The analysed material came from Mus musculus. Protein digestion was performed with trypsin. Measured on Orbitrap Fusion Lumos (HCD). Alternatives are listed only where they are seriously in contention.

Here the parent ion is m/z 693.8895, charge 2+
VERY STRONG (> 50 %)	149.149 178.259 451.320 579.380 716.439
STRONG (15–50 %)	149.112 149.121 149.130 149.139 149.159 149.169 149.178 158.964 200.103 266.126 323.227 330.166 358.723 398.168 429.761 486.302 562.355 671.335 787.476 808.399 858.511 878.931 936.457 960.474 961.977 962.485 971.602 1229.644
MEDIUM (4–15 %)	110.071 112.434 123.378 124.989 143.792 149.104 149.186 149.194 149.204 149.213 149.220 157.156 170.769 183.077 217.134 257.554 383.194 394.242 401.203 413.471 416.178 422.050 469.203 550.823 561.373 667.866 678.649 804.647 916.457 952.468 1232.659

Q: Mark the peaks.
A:
- 110.071: Imm-H
- 183.077: b2-NH3
- 200.103: b2
- 330.166: internal SEL
- 398.168: b4-H2O
- 401.203: internal SELA
- 416.178: b4
- 429.761: y5^2
- 451.320: y1
- 486.302: y6^2
- 550.823: y7^2
- 562.355: y2-NH3
- 579.380: y2
- 671.335: b7
- 716.439: y3
- 787.476: y4
- 808.399: b8
- 858.511: y5
- 936.457: b9
- 971.602: y6

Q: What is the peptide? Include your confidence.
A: AQSELAAHQK[TMTpro] [confident, 99%]

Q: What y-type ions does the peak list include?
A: y1, y2, y3, y4, y5, y6 and y7.

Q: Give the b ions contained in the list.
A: b2, b4, b7, b8 and b9.

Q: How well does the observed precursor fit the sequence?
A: The m/z should be 693.8867 in theory, so the error is +4.1 ppm.